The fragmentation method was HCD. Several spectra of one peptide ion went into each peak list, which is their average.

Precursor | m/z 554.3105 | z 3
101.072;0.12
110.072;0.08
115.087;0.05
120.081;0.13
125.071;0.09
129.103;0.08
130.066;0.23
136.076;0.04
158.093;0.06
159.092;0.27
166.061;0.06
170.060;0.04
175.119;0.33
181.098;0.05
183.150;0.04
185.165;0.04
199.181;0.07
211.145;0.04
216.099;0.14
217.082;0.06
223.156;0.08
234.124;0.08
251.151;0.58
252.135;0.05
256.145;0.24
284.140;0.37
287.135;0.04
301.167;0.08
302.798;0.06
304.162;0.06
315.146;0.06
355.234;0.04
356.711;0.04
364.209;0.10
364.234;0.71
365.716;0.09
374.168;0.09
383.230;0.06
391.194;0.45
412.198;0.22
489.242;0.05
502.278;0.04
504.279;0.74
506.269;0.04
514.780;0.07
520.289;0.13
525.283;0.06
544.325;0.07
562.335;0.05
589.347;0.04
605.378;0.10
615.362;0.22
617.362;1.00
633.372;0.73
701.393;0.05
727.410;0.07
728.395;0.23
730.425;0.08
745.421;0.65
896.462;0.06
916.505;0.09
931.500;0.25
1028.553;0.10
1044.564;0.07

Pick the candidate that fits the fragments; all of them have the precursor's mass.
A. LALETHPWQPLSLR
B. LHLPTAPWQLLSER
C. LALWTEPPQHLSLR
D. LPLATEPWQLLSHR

Choice B, LHLPTAPWQLLSER. The b and y ions that match come to 1 for A, 17 for B, 1 for C and 2 for D.

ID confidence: very high
Fragment assignments: [(101.072, "imm(Q)"), (110.072, "imm(H)"), (158.093, "y1-NH3"), (159.092, "imm(W)"), (175.119, "y1"), (183.150, "internal LP-CO"), (211.145, "internal LP"), (217.082, "internal SE"), (223.156, "a2"), (251.151, "b2"), (256.145, "internal PW-CO"), (284.140, "internal PW"), (287.135, "y2-NH3"), (304.162, "y2"), (315.146, "internal WQ"), (355.234, "internal QLL"), (356.711, "b7-H2O++"), (364.209, "y6-H2O++"), (364.234, "b3"), (365.716, "b7++"), (374.168, "y3-NH3"), (383.230, "internal LPTA"), (391.194, "y3"), (412.198, "internal PWQ"), (504.279, "y4"), (506.269, "y8-NH3++"), (514.780, "y8++"), (525.283, "internal PWQL"), (544.325, "b5-H2O"), (562.335, "b5"), (605.378, "a6"), (615.362, "b6-H2O"), (617.362, "y5"), (633.372, "b6"), (727.410, "y6-H2O"), (728.395, "y6-NH3"), (730.425, "b7"), (745.421, "y6"), (916.505, "b8"), (931.500, "y7"), (1028.553, "y8"), (1044.564, "b9")]